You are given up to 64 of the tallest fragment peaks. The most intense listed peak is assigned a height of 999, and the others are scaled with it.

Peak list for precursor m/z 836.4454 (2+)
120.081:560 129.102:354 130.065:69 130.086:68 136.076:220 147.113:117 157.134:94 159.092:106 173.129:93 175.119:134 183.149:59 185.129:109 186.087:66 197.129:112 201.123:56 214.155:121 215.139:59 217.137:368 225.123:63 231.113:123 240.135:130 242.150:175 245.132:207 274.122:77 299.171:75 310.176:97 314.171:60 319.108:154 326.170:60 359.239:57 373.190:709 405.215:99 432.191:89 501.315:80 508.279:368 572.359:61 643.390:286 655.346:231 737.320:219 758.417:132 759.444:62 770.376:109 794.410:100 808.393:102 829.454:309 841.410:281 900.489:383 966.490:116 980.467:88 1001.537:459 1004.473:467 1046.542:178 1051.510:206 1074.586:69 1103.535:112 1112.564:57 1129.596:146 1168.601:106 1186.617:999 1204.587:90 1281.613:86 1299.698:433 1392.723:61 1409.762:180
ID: MIQIGQTAADAAAAALR
Confidence: 99%
Alternatives: none
Calculated monoisotopic mass: 1670.8774 Da
Intensity explained: 49%
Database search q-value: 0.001
Protein match: Uncharacterized protein (NEMVEDRAFT_v1g160405, A7RM62)
Residues: 252-268
Termini: one end was not made by the enzyme
Fragment assignments: {"157.134": "int AL-CO", "175.119": "y1", "185.129": "int AL", "186.087": "int GQ", "214.155": "int IQ-CO", "217.137": "a2", "242.150": "int IQ", "245.132": "b2", "299.171": "int QIG", "359.239": "y3", "373.190": "b3", "501.315": "y5", "643.390": "y7", "758.417": "y8", "829.454": "y9", "900.489": "y10", "1001.537": "y11", "1112.564": "y12-NH3", "1129.596": "y12", "1168.601": "y13-H2O", "1186.617": "y13", "1299.698": "y14", "1409.762": "y15-H2O"}

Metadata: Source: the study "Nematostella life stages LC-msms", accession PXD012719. Sampled organism(s): Nematostella vectensis. The peptides result from digestion with trypsin. Mass spectrometer: Q Exactive. Fragment peaks have been charge-reduced to 1+ wherever their charge could be determined.